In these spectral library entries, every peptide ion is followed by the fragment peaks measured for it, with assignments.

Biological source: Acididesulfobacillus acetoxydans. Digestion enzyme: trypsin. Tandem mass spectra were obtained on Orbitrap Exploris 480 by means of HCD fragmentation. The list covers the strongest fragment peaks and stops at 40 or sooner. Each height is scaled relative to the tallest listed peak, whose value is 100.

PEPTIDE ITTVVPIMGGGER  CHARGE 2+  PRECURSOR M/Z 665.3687
- 129.103 : 6%
- 147.114 : 2%
- 173.129 : 3% <TV-CO internal>
- 175.120 : 3% <y1>
- 183.150 : 2% <PI-CO internal>
- 187.145 : 5% <a2>
- 197.130 : 3% <b2-H2O>
- 201.124 : 5% <TV internal>
- 211.145 : 2% <PI internal>
- 215.140 : 5% <b2>
- 280.167 : 4%
- 284.163 : 4% <TTV-H2O internal>
- 298.178 : 15% <b3-H2O>
- 300.194 : 2% <TVV internal>
- 302.173 : 4% <TTV internal>
- 316.189 : 3% <b3>
- 351.241 : 2%
- 369.252 : 2%
- 373.246 : 1%
- 379.235 : 3%
- 387.262 : 4% <a4>
- 397.247 : 13% <b4-H2O>
- 401.241 : 7% <TTVV internal>
- 408.707 : 7% <y8^2>
- 415.258 : 6% <b4>
- 458.249 : 2%
- 475.231 : 3% <y5>
- 478.305 : 2%
- 496.317 : 3% <b5-H2O>
- 606.270 : 4% <y6>
- 719.355 : 3% <y7>
- 747.418 : 2%
- 799.379 : 2% <y8-NH3>
- 816.408 : 100% <y8>
- 844.487 : 2%
- 845.479 : 2%
- 915.477 : 22% <y9>
- 1014.546 : 6% <y10>
- 1115.595 : 11% <y11>
- 1216.638 : 2% <y12>
Posterior probability: 99%